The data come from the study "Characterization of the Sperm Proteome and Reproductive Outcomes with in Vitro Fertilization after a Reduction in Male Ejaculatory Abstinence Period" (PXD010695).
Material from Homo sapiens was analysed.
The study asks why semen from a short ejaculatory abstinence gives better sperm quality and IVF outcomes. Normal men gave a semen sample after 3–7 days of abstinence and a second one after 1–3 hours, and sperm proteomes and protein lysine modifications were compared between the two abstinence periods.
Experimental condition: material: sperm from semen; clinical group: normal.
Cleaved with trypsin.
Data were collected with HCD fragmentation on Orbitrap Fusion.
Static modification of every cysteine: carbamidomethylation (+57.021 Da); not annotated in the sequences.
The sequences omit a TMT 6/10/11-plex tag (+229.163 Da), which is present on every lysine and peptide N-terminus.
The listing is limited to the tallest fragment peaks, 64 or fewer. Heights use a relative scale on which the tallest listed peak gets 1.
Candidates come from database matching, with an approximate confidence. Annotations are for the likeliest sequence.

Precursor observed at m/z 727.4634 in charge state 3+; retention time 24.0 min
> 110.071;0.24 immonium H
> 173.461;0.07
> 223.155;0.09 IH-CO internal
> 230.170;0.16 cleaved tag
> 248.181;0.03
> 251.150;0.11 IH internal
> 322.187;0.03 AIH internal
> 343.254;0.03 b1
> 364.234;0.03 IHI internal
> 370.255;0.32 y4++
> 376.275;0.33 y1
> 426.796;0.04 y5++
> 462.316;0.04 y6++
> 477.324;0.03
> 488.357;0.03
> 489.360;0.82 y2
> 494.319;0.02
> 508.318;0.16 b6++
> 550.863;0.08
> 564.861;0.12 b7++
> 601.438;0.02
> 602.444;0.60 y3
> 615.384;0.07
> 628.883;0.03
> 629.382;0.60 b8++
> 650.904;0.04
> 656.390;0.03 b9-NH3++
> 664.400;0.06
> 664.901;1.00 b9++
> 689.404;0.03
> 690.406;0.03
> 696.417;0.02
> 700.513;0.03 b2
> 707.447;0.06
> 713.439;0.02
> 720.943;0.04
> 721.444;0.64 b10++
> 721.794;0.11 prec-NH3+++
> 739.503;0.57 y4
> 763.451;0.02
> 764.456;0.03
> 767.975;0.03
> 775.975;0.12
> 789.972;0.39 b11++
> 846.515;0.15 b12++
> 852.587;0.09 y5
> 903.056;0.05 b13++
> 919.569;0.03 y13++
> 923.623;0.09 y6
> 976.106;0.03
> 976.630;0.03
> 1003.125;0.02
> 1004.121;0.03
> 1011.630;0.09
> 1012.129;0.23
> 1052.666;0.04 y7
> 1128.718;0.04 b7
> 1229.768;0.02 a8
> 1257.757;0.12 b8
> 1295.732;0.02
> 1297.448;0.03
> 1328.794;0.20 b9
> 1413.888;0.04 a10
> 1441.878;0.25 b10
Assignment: LKGSGNLEAIHIIK
Estimated probability: 99%
Chemical formula: C91[13C]12H177N22[15N]3O25; Mass error: +1.0 ppm; Matched intensity: 85%; Cleavages seen: 10 of 13; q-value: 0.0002; Measured neutral mass: 2179.368 Da; Residues the ladder does not order: G3-N6